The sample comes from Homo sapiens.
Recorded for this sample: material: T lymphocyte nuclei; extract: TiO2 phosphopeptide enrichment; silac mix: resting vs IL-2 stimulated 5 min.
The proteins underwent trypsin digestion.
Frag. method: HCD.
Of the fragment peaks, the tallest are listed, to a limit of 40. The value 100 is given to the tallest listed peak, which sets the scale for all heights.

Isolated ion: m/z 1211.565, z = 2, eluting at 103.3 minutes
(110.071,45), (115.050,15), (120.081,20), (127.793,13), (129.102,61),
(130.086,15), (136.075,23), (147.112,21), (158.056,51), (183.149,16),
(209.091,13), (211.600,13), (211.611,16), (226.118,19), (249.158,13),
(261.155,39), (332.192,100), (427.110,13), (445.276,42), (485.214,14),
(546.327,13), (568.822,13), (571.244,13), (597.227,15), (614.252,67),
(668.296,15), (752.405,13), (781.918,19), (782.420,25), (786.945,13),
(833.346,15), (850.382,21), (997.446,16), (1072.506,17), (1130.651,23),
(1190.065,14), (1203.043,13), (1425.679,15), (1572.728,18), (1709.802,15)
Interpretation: [Carbamyl]-NVNNEVHFFENNNFNTIANK, probability 99%
Elemental formula: C105H152N32O35; Intensity explained: 66%; Bond coverage: 11 of 19; Protein: Eukaryotic translation initiation factor 2A (EIF2A, Q9BY44); Protein's organism: Homo sapiens; Neutral mass: 2421.115 Da; Order not shown by the fragments: V2-N4, F9-N15
Explained peaks: 110.07 (imm. H), 120.08 (imm. F), 129.10 (y1-18), 130.09 (y1-17), 147.11 (y1), 158.06 (b1), 261.16 (y2), 332.19 (y3), 445.28 (y4), 485.21 (b4), 546.33 (y5), 597.23 (b5-17), 614.25 (b5), 833.35 (b7-17), 850.38 (b7), 997.45 (b8), 1203.04 (precursor-17(2+)), 1425.68 (y12), 1572.73 (y13), 1709.80 (y14)